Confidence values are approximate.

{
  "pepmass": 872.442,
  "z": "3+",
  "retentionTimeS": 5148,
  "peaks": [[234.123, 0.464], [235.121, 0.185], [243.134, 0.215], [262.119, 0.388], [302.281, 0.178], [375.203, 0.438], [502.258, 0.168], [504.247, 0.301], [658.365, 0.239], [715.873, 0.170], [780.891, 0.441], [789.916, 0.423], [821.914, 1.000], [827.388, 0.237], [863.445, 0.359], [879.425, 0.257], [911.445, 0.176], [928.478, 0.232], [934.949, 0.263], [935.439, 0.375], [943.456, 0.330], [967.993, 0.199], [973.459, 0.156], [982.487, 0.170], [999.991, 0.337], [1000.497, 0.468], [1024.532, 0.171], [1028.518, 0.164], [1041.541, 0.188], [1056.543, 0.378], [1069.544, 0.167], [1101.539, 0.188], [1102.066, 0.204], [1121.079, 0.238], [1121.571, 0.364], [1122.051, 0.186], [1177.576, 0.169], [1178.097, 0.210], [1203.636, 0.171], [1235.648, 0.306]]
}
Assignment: NFLELLQDPDDVAEVTM[Oxidation]QPIRR 90%
Share of listed intensity explained: 52%
Cleavages seen: 9 of 21
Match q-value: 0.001
From protein: Uroporphyrinogen decarboxylase (UROD3, D8LH59)
Taxon: Ectocarpus siliculosus
Peak assignments: {"234.123": "a(2)", "243.134": "int(LE)", "262.119": "b(2)", "375.203": "b(3)", "504.247": "b(4)", "658.365": "y(11)++", "715.873": "y(12)++", "789.916": "y(14)-CH4SO++", "821.914": "y(14)++", "879.425": "y(15)++", "934.949": "y(16)-NH3++", "943.456": "y(16)++", "999.991": "y(17)++", "1000.497": "y(17)++ isotope", "1056.543": "y(18)++", "1121.079": "y(19)++"}

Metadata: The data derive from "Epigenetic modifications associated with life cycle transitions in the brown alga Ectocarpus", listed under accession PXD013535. The sample was obtained from Ectocarpus siliculosus. Sample conditions: strain: Ec32; material: histones from isolated nuclei; extract: acid-extracted histones, SDS-PAGE gel band, protease digest. Protein digestion was performed with trypsin. Acquired on Q Exactive HF-X with HCD.